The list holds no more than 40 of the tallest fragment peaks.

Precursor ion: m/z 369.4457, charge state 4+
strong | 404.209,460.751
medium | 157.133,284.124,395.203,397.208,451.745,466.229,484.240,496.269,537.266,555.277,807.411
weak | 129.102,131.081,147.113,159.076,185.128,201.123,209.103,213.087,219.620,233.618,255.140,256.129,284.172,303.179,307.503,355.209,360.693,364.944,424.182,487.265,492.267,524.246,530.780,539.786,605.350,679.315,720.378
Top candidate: PN(deam)ALSALSDLHAHK (firm, 99%)
Elemental formula: C64H103N19O21; Theoretical neutral mass: 1473.7576 Da; Mass error: -2.6 ppm; Matched intensity: 95%; Protein: Hemoglobin subunit alpha (HBA1, P69905); Location: 78-91; Taxon: Homo sapiens; Measured neutral mass: 1473.754 Da; Residues whose order the peaks leave open: P1-N2
Fragment assignments: y7++ at 404.209; y8++ at 460.751; b3+ at 284.124; b4+ at 397.208; y9++ at 496.269; b6+ at 555.277; b5+ at 484.240; b5-H2O+ at 466.229; y7-H2O++ at 395.203; y7+ at 807.411; y8-H2O++ at 451.745; b6-H2O+ at 537.266; int AL-CO at 157.133; y5++ at 303.179; y6++ at 360.693; int SA at 159.076; y4+ at 492.267; y6+ at 720.378; y8+++ at 307.503; y10++ at 539.786; int SA-CO at 131.081; y1+ at 147.113; y5+ at 605.350; y3+ at 355.209; y1-H2O+ at 129.102; int LS at 201.123; b2+ at 213.087; y2+ at 284.172; int AL at 185.128; a3+ at 256.129; prec-H2O++++ at 364.944; y9-H2O++ at 487.265; int HA at 209.103; y10-H2O++ at 530.780

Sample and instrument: Sample from Homo sapiens. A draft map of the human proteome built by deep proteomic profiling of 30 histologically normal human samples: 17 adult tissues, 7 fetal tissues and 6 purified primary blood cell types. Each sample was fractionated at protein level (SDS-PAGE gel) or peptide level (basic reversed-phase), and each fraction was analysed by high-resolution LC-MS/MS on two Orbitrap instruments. These are HCD spectra.